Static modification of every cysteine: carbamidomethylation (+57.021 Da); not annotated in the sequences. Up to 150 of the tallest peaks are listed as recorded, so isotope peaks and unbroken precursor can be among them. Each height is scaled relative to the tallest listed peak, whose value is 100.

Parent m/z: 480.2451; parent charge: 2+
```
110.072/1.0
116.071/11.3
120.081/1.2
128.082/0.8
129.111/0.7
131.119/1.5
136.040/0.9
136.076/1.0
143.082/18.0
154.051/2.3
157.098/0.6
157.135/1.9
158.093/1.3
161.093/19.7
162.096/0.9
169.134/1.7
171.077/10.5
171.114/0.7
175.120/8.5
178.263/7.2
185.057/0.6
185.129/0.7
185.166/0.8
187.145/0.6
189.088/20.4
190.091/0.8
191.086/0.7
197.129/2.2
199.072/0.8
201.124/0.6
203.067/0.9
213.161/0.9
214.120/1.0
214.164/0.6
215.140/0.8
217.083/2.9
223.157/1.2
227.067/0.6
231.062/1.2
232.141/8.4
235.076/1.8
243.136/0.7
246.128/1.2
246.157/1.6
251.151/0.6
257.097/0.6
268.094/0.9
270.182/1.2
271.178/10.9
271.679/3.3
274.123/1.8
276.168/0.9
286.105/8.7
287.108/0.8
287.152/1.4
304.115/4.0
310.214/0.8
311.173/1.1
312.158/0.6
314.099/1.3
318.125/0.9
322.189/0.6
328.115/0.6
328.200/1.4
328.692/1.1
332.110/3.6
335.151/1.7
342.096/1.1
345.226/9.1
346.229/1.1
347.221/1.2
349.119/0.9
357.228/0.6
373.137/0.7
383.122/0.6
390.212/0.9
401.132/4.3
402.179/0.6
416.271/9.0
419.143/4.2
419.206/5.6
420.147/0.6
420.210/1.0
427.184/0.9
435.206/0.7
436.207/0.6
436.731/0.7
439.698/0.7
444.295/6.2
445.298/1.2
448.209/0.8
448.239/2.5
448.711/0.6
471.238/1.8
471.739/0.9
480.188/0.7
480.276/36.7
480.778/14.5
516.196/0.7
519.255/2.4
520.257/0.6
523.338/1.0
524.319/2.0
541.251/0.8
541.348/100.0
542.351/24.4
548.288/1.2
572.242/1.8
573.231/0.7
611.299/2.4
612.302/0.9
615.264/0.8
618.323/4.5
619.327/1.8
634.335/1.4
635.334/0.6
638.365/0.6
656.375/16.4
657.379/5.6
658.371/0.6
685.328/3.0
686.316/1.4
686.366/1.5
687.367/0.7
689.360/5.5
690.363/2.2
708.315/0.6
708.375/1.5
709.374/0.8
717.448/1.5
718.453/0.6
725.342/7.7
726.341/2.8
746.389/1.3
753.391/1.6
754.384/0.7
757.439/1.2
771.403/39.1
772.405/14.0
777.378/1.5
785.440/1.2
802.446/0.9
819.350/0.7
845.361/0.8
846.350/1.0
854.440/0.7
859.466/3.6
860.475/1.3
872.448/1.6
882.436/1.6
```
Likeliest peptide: STDDPVLGR, secure
Monoisotopic mass: 958.4720 Da
Explained intensity: 62%
Backbone bonds with an ion: 8 of 8
Species: Rhizobium etli
Precursor neutral mass: 958.476 Da
Stretches of unproven order: none
Peak labels: y1 at 175.120 | y2 at 232.141 | y3 at 345.226 | y4 at 444.295 | y5 at 541.348 | y5^2+ at 271.178 | y6 at 656.375 | y6^2+ at 328.692 | y7 at 771.403 | y8 at 872.448 | y8^2+ at 436.731 | b2 at 189.088 | b3 at 304.115 | b4 at 419.143 | b5 at 516.196 | b6 at 615.264 | y1-17 at 158.093 | y3-17 at 328.200 | y5-17 at 524.319 | y6-18 at 638.365 | y7-18 at 753.391 | y8-18 at 854.440 | b2-18 at 171.077 | b3-18 at 286.105 | b4-18 at 401.132 | a2 at 161.093 | parent-18^2+ at 471.238 | int. PV-28 at 169.134 | int. LG at 171.114 | int. VL-28 at 185.166 | int. PV at 197.129 | int. TD-18 at 199.072 | int. DD-28 at 203.067 | int. VL at 213.161 | int. TD at 217.083 | int. DD at 231.062 | int. PVL at 310.214 | int. DPV at 312.158 | int. TDD-18 at 314.099 | int. DDP at 328.115 | int. TDD at 332.110 | int. DDPV at 427.184 | a2 M+1 at 162.096 | b2 M+1 at 190.091 | y5^2+ M+1 at 271.679 | b3-18 M+1 at 287.108 | y3 M+1 at 346.229 | b4 M+1 at 420.147 | y4 M+1 at 445.298 | parent-18^2+ M+1 at 471.739 | y5 M+1 at 542.351 | y6 M+1 at 657.379 | y7 M+1 at 772.405
Probable second peptide in the scan: VGLAVESQR (2+), giving b2 at 157.098 | b3 at 270.182 | y3 at 390.212 | y4 at 519.255 | y5 at 618.323 | y6 at 689.360 | y7 at 802.446 | y8 at 859.466

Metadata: In terms of species, the sample is from Rhizobium etli CFN 42. Experimental condition: strain: CFN42; material: bacteroids from root nodules; setting: symbiosis with Phaseolus vulgaris; time: 18 days post-inoculation. The protein sample was treated with trypsin for digestion. The fragmentation method was HCD, and the measurements were made on LTQ.